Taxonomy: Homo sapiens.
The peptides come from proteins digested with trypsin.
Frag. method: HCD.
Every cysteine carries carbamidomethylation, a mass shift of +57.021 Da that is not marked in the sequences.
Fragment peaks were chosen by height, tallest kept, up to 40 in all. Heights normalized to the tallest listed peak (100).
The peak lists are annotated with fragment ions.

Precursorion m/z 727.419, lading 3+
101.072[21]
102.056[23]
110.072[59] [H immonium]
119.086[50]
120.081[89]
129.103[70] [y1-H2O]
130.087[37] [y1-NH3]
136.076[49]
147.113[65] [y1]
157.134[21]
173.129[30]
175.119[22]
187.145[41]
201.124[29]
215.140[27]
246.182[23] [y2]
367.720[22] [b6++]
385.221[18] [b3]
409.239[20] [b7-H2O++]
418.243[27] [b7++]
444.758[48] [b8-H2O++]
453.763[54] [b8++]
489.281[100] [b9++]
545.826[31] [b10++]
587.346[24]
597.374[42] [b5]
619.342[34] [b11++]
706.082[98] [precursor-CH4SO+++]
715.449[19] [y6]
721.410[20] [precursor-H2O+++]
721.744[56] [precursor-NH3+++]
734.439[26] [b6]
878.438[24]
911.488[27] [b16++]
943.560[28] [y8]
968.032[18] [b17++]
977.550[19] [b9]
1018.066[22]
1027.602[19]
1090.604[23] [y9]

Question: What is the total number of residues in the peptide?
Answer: 19 amino acid residues.

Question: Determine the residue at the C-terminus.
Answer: K, lysine.

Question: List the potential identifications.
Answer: RLDLVHTAALM(ox)LDKNNLVK
Confidence in the match: 0.99

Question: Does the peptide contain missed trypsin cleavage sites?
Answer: 2 missed, following R1 and K14.